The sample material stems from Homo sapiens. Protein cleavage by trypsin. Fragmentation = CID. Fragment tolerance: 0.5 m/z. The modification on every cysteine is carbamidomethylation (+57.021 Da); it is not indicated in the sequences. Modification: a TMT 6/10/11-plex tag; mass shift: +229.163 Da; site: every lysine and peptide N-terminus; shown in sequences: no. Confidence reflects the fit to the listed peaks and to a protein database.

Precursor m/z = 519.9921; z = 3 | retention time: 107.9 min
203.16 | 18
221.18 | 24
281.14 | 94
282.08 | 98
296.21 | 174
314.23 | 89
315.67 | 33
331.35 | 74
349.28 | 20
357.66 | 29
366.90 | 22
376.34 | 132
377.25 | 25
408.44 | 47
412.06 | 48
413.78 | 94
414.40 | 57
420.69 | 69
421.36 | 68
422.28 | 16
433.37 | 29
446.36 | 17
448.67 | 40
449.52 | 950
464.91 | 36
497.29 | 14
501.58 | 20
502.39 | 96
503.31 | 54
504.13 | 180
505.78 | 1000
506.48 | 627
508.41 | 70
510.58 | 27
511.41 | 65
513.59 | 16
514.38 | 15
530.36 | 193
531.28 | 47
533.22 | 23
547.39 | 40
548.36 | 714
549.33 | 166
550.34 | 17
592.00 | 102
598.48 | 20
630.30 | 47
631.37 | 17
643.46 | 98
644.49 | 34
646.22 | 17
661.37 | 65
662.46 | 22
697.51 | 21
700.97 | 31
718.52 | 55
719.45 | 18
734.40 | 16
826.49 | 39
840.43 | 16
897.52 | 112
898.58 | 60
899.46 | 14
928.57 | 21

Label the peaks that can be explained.
376.34 = y1 +K, 548.36 = y3 +AT, 661.37 = y4 +I, 366.90 = y5²⁺ +A, 502.39 = y8²⁺ +LSA, 826.49 = b6, 413.78 = b6²⁺, 897.52 = b7 +A, 449.52 = b7²⁺, 505.78 = b8²⁺ +I, 592.00 = b10²⁺ +AT, 530.36 = y3-H2O, 643.46 = y4-H2O, 377.25 = y1+i, 531.28 = y3-H2O+i, 549.33 = y3+i, 662.46 = y4+i, 898.58 = b7+i

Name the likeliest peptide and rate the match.
EPVLSAAIATK (0.98)

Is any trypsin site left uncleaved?
Missed sites: 0.

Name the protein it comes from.
Choline/ethanolamine kinase (CHKB, Q9Y259), residues 160 to 170.

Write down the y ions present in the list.
y1, y3, y4, y5 and y8.